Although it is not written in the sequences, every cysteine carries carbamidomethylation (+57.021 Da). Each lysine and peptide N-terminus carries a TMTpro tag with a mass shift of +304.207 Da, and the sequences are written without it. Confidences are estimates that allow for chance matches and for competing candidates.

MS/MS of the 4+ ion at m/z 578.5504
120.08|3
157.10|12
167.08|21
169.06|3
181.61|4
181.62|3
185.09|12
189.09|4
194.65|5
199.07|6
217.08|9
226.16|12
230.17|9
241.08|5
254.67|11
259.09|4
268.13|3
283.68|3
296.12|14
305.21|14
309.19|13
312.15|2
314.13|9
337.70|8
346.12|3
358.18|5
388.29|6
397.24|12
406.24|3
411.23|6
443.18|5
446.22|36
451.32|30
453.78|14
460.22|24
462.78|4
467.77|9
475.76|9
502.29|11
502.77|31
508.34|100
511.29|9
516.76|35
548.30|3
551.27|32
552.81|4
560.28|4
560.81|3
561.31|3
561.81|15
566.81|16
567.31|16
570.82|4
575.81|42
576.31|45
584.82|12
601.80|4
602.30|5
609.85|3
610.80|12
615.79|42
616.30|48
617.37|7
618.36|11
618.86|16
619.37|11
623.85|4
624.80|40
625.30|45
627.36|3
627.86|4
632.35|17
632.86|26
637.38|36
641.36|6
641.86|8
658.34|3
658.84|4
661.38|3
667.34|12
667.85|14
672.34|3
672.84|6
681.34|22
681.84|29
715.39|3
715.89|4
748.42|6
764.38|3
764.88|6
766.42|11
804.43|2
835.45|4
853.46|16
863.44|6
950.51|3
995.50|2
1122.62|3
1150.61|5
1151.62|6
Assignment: RSS[+79.9663]GFISELPSEEGK
Match probability: 65%
Other contenders: RS[+79.9663]SGFISELPSEEGK - 35%
Too few site-determining ions to place the modification firmly.
Protein: F-actin-uncapping protein LRRC16A (CARMIL1, Q5VZK9)
Residues: 966-980
Taxon: Homo sapiens
Measured neutral mass: 2310.172 Da
Labelled peaks (top candidate): 508.34 (y_2), 616.30 (b_8-18^2 M+1), 625.30 (b_8^2 M+1), 576.31 (b_8-98^2 M+1), 615.79 (b_8-18^2), 575.81 (b_8-98^2), 624.80 (b_8^2), 637.38 (y_3), 516.76 (b_6^2), 551.27 (b_7-18^2), 451.32 (y_1), 681.84 (b_9^2 M+1), 632.86 (b_9-98^2 M+1), 460.22 (b_5^2), 681.34 (b_9^2), 167.08 (internal-PS-18), 632.35 (b_9-98^2), 853.46 (y_5), 296.12 (internal-PSE-18), 305.21 (cleaved tag), 309.19 (b_3-98^2), 157.10 (internal-PS-28), 185.09 (internal-PS), 226.16 (y_1^2), 766.42 (y_4), 254.67 (y_2^2), 619.37 (y_3-18), 314.13 (internal-PSE), 217.08 (internal-SE), 511.29 (b_7-98^2), 475.76 (y_6^2), 467.77 (b_6-98^2), 337.70 (b_4-98^2), 617.37 (b_3-98), 199.07 (internal-SE-18), 748.42 (y_4-18), 1151.62 (b_8-98 M+1), 411.23 (b_5-98^2), 241.08 (internal-EE-18), 1150.61 (b_8-98), 358.18 (b_3^2), 443.18 (internal-PSEE), 560.28 (b_7^2), 259.09 (internal-EE), 835.45 (y_5-18), 189.09 (internal-SE-28), 672.34 (b_9-18^2), 950.51 (y_6), 346.12 (internal-SEE), 120.08 (immonium F), 764.38 (b_11-18^2)

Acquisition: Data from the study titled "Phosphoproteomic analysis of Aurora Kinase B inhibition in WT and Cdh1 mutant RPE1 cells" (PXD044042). Sample origin: Homo sapiens. The sample: strain: RPE1; material: cells; tmt mix: wild type and Cdh1 mutant, barasertib and untreated. Digest: trypsin. Data were collected with HCD fragmentation on Orbitrap Eclipse.